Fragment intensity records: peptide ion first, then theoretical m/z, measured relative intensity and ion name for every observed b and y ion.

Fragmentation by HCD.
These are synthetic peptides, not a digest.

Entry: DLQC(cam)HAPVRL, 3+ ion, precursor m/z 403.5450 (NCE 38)
132.102 15 y1
229.118 4 b2
242.666 7 y4^2+
288.203 10 y2
346.714 18 y6^2+
357.177 1 b3
387.271 8 y3
426.729 4 y7^2+
484.324 100 y4
555.361 62 y5
692.420 27 y6
852.451 4 y7

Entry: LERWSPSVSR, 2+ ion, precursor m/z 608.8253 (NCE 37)
175.119 90 y1
243.134 33 b2
262.151 13 y2
273.156 6 y5^2+
336.677 2 b5^2+
361.219 7 y3
385.203 7 b6^2+
399.235 42 b3
428.719 7 b7^2+
448.251 8 y4
487.762 91 y8^2+
545.304 82 y5
552.283 15 y9^2+
585.314 13 b4
632.336 77 y6
672.346 28 b5
818.416 100 y7
856.431 42 b7
955.500 20 b8
974.517 4 y8
1042.532 18 b9

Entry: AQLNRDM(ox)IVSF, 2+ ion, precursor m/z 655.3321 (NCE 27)
166.086 36 y1
200.103 37 b2
253.118 100 y2
313.187 6 b3
349.683 1 b6^2+
352.187 8 y3
423.200 51 b7^2+
479.742 41 b8^2+
529.277 8 b9^2+
555.784 2 y9^2+
572.793 12 b10^2+
583.331 5 b5
698.358 6 b6
845.393 42 b7
883.434 1 y7
958.477 60 b8
997.477 7 y8
1057.546 58 b9
1110.561 14 y9
1144.578 6 b10

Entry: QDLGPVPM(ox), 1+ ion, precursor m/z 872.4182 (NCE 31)
166.053 6 y1
244.093 5 b2
263.106 100 y2
357.177 8 b3
414.198 5 b4
459.227 6 y4
511.251 3 b5
516.249 5 y5
610.320 18 b6
629.333 3 y6

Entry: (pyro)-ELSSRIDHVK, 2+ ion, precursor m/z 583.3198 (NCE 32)
147.113 39 y1
225.123 1 b2
246.181 26 y2
312.155 2 b3
383.240 23 y3
460.733 100 b8^2+
471.262 2 y8^2+
498.267 4 y4
510.267 17 b9^2+
555.289 5 b5
611.351 2 y5
668.373 3 b6
783.400 64 b7
920.458 56 b8
1019.527 18 b9

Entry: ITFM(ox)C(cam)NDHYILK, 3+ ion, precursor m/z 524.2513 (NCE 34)
147.113 100 y1
187.144 80 y3^2+
215.139 52 b2
260.197 74 y2
373.281 22 y3
531.755 18 y8^2+
536.344 32 y4
605.273 72 y9^2+
673.403 34 y5
678.807 51 y10^2+
729.331 24 y11^2+
788.430 13 y6
902.473 31 y7
1062.504 70 y8
1198.466 5 b9
1209.539 16 y9
1311.550 4 b10